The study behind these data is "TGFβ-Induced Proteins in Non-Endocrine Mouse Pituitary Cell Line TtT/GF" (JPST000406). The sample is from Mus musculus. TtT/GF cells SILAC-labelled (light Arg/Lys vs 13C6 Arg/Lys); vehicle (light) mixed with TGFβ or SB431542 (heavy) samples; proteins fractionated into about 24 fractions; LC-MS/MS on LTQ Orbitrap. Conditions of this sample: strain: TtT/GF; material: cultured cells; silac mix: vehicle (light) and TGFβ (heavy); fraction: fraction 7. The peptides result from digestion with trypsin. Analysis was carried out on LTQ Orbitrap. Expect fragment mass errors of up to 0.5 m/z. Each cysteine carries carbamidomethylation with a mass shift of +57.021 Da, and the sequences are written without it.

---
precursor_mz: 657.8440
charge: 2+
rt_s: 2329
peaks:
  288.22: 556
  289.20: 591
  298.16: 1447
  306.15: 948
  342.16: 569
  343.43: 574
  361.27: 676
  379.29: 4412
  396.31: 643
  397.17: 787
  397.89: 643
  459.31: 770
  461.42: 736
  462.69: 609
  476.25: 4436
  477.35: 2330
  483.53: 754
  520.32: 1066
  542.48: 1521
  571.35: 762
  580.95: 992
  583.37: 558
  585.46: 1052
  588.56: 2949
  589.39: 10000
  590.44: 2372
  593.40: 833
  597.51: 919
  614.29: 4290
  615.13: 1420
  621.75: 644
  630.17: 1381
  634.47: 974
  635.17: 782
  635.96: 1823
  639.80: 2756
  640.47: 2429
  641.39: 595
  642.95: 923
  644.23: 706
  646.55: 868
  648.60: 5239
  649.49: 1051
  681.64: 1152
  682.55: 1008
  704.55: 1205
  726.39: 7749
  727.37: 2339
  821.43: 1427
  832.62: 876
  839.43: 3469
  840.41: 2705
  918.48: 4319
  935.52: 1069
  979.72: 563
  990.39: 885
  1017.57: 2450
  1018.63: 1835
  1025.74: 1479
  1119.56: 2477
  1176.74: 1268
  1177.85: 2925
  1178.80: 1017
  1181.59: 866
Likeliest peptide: HCVTLDLPPEK[+6.0201] (prob. 99%)
Elemental formula: C51[13C]6H93N15O18S | Theoretical neutral mass: 1313.6745 Da | Matched intensity: 51% | Bond coverage: 6 of 10 | From protein: Leucine-rich PPR motif-containing protein, mitochondrial (Lrpprc, Q6PB66) | Taxon: Mus musculus | Measured neutral mass: 1313.673 Da | Residues whose order the peaks leave open: H1-C2, T4-L5, P9-K11
Peak assignments: 379.29 y3, 476.25 y4, 589.39 y5, 704.55 y6, 918.48 y8, 1017.57 y9, 298.16 b2, 397.17 b3, 306.15 b5 2+, 726.39 b6, 839.43 b7, 361.27 y3-H2O, 459.31 y4-NH3, 571.35 y5-H2O, 593.40 b5-H2O, 821.43 b7-H2O, 583.37 a5, 648.60 parent-H2O 2+, 590.44 y5 13C, 727.37 b6 13C, 1018.63 y9 13C